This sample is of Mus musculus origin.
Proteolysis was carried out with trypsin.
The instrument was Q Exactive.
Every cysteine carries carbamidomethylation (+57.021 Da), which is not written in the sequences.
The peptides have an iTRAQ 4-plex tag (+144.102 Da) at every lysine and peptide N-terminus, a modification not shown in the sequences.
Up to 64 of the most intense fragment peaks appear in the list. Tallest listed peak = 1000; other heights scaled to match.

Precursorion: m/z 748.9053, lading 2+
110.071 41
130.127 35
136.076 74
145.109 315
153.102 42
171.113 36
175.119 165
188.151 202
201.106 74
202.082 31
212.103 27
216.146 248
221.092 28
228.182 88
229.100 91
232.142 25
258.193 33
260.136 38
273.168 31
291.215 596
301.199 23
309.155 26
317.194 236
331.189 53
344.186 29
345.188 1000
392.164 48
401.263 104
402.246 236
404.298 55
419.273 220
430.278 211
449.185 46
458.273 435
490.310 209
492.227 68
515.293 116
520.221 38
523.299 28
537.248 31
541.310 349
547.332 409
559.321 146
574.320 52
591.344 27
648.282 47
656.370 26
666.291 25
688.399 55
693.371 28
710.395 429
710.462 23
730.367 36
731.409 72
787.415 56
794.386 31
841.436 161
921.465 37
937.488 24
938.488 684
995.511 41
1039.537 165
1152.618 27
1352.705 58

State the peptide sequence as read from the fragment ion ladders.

The precursor appears at m/z 748.9053 with charge 2+; its neutral mass is 1495.796 Da.

y ions read from the C-terminal end; the starting point is water plus a proton (19.018):
y1 291.215: +272.197 = K(+144.10)
y2 419.273: +128.058 = Q
y3 490.310: +71.037 = A
y4 547.332: +57.022 = G
y5 710.395: +163.063 = Y
y6 841.436: +131.041 = M
y7 938.488: +97.052 = P
y8 1039.537: +101.049 = T
y9 1152.618: +113.081 = L/I
Spacing between the final y ion and MH+: 344.19 = a gap (could be A + E, after taking off the terminal +144.10, in either order)

b ladder from the N-terminus, baseline proton = 1.007:
b1 216.146: +215.139 = A with the terminal +144.10
b2 345.188: +129.042 = E
b3 458.273: +113.085 = L/I
b4 559.321: +101.048 = T
b5 656.370: +97.049 = P
b6 787.415: +131.045 = M

With a calculated mass of 1495.795 Da, AEITPMYGAQK is the matched peptide. The ladders do not distinguish L from I.

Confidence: 99%
Assignments: 136.076 Imm-Y, 145.109 whole tag, 188.151 a1, 201.106 internal PM-CO, 216.146 b1, 221.092 internal YG, 229.100 internal PM, 291.215 y1, 317.194 a2, 345.188 b2, 392.164 internal PMY, 401.263 y2-H2O, 402.246 y2-NH3, 419.273 y2, 430.278 a3, 449.185 internal PMYG, 458.273 b3, 490.310 y3, 520.221 internal PMYGA, 541.310 b4-H2O, 547.332 y4, 559.321 b4, 648.282 internal PMYGAQ, 656.370 b5, 693.371 y5-NH3, 710.395 y5, 787.415 b6, 841.436 y6, 921.465 y7-NH3, 938.488 y7, 1039.537 y8, 1152.618 y9